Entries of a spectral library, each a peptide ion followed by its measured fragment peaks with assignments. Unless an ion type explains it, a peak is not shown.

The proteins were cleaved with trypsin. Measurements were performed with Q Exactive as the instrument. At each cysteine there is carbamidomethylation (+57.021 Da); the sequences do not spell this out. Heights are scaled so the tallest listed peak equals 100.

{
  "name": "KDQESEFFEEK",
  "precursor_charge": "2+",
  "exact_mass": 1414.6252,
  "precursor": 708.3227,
  "ions": {"101.11": [12, "a1"], "102.06": [20, "imm(E)"], "120.08": [78, "imm(F)"], "129.10": [100, "y1-H2O"], "130.09": [38, "y1-NH3"], "147.11": [33, "y1"], "199.07": [8, "internal ES-H2O"], "217.08": [12, "internal ES"], "226.12": [14, "b2-H2O"], "244.09": [10, "internal DQ"], "244.13": [10, "b2"], "249.12": [8, "internal EF-CO"], "258.15": [47, "y2-H2O"], "276.16": [19, "y2"], "277.12": [15, "internal EF"], "295.14": [8, "internal FF"], "364.15": [10, "internal SEF"], "373.14": [7, "internal DQE"], "387.19": [27, "y3-H2O"], "405.20": [9, "y3"], "552.27": [20, "y4"], "699.33": [18, "y5"], "717.30": [10, "b6"], "828.36": [8, "y6"], "847.35": [11, "b7-NH3"], "864.37": [22, "b7"], "915.41": [17, "y7"], "1044.44": [8, "y8"], "1287.53": [6, "y10"]}
}
P(correct): 0.99

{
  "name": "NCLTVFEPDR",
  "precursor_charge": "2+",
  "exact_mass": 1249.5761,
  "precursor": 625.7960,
  "ions": {"102.06": [8, "imm(E)"], "120.08": [11, "imm(F)"], "133.04": [10, "imm(C(cam))"], "158.09": [7, "y1-NH3"], "173.13": [6, "internal TV-CO"], "175.12": [53, "y1"], "187.14": [19, "internal LT-CO"], "201.12": [8, "internal TV"], "213.09": [8, "internal PD"], "215.14": [9, "internal LT"], "247.09": [15, "a2"], "258.05": [11, "b2-NH3"], "275.08": [59, "b2"], "370.17": [33, "y3-NH3"], "387.20": [53, "y3"], "388.16": [14, "b3"], "471.20": [8, "b4-H2O"], "516.24": [15, "y4"], "663.31": [59, "y5"], "762.38": [42, "y6"], "863.43": [100, "y7"], "976.51": [57, "y8"]}
}
P(correct): 0.99

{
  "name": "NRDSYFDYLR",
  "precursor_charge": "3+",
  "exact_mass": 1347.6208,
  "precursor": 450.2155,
  "ions": {"112.09": [4, "imm(R-NH3)"], "120.08": [100, "imm(F)"], "136.08": [66, "imm(Y)"], "158.09": [8, "y1-NH3"], "175.12": [35, "y1"], "251.10": [8, "internal SY"], "254.13": [6, "b2-NH3"], "263.10": [4, "internal FD"], "271.18": [6, "y2-NH3"], "279.10": [5, "internal DY"], "288.20": [9, "y2"], "386.18": [9, "b3"], "445.22": [13, "a4"], "473.21": [27, "b4"], "566.29": [33, "y4"], "608.28": [31, "a5"], "636.28": [24, "b5"], "713.36": [11, "y5"]}
}
P(correct): 0.99